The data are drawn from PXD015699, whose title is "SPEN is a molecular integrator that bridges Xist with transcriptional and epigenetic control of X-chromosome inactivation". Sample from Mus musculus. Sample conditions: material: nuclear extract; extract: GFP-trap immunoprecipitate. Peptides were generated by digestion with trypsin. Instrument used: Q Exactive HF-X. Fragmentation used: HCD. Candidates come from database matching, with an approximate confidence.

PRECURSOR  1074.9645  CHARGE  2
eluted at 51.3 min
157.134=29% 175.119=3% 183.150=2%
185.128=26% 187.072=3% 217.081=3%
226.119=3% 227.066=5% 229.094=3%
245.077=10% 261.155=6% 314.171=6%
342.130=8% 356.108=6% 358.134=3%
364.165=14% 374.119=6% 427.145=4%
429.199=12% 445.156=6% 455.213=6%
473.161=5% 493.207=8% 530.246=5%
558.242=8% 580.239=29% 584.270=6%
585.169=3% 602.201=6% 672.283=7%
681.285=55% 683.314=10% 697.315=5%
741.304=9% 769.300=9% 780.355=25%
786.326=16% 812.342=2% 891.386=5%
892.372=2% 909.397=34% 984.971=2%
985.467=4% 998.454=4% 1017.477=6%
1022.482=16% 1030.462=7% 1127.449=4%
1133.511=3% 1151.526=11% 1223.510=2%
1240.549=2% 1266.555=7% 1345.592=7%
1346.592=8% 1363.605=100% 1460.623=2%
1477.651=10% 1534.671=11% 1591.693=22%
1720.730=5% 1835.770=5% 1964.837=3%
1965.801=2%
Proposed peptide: AIEDEGGNPDEIEVTSECNK
Conf.: secure
Formula: C86H137N23O39S; Calculated monoisotopic mass: 2147.9165 Da; Error: -0.9 ppm; Explained intensity: 86%; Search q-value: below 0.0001; From protein: Scaffold attachment factor B1 (Safb, D3YXK2); Residues: 64-83; Taxon: Mus musculus; Neutral mass: 2147.914 Da; Order not shown by the fragments: A1-I2, N19-K20
Annotated peaks:
157.134=29% [a2+] 175.119=3% [n/a] 183.150=2% [n/a]
185.128=26% [b2+] 187.072=3% [int(EG)] 217.081=3% [int(SE)]
226.119=3% [n/a] 227.066=5% [int(ED-H2O)] 229.094=3% [int(GGN)]
245.077=10% [int(ED)] 261.155=6% [y2+] 314.171=6% [b3+]
342.130=8% [int(PDE)] 356.108=6% [int(EDE-H2O)] 358.134=3% [int(EGGN)]
364.165=14% [y3+] 374.119=6% [int(EDE)] 427.145=4% [n/a]
429.199=12% [b4+] 445.156=6% [n/a] 455.213=6% [int(PDEI)]
473.161=5% [n/a] 493.207=8% [y4+] 530.246=5% [a5+]
558.242=8% [b5+] 580.239=29% [y5+] 584.270=6% [n/a]
585.169=3% [n/a] 602.201=6% [n/a] 672.283=7% [b7+]
681.285=55% [y6+] 683.314=10% [n/a] 697.315=5% [n/a]
741.304=9% [n/a] 769.300=9% [b8-NH3+] 780.355=25% [y7+]
786.326=16% [b8+] 812.342=2% [n/a] 891.386=5% [y8-H2O+]
892.372=2% [y8-NH3+] 909.397=34% [y8+] 984.971=2% [n/a]
985.467=4% [n/a] 998.454=4% [n/a] 1017.477=6% [n/a]
1022.482=16% [y9+] 1030.462=7% [n/a] 1127.449=4% [b11+]
1133.511=3% [y10-H2O+] 1151.526=11% [y10+] 1223.510=2% [b12-NH3+]
1240.549=2% [n/a] 1266.555=7% [y11+] 1345.592=7% [y12-H2O+]
1346.592=8% [y12-H2O+ isotope] 1363.605=100% [y12+] 1460.623=2% [y13-NH3+]
1477.651=10% [y13+] 1534.671=11% [y14+] 1591.693=22% [y15+]
1720.730=5% [y16+] 1835.770=5% [y17+] 1964.837=3% [n/a]
1965.801=2% [n/a]